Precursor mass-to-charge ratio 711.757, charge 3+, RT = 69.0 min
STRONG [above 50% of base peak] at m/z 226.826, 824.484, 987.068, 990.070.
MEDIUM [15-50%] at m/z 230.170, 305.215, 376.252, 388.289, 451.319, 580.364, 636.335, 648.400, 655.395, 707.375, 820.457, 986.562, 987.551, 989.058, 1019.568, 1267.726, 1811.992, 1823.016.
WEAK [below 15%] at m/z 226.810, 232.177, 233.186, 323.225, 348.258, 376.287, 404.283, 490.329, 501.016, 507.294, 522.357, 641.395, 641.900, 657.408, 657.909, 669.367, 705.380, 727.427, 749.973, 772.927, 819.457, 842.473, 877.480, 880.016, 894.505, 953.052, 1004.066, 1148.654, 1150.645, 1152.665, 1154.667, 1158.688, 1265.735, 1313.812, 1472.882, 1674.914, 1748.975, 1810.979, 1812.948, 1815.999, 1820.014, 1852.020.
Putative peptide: [TMTpro]-AMEAIGK[TMTpro]PFEK[TMTpro] (0.99)
Monoisotopic mass: 2132.2485 Da
Share of listed intensity explained: 36%
Bonds covered: 10 of 10
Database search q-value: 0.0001
Order not fixed by the main ion series: none
Marked peaks: intact tag (305.215), a1 (348.258), b1 (376.252), y1 (451.319), b2 (507.294), y2 (580.364), b3 (636.335), y6-18^2+ (648.400), b7^2+ (655.395), y6^2+ (657.408), y6^2+ isotope (657.909), b4 (707.375), y3 (727.427), b5 (820.457), y4 (824.484), b6 (877.480), y6 (1313.812)

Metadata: Peptides were produced with trypsin as the protease. Instrument: Orbitrap Fusion Lumos.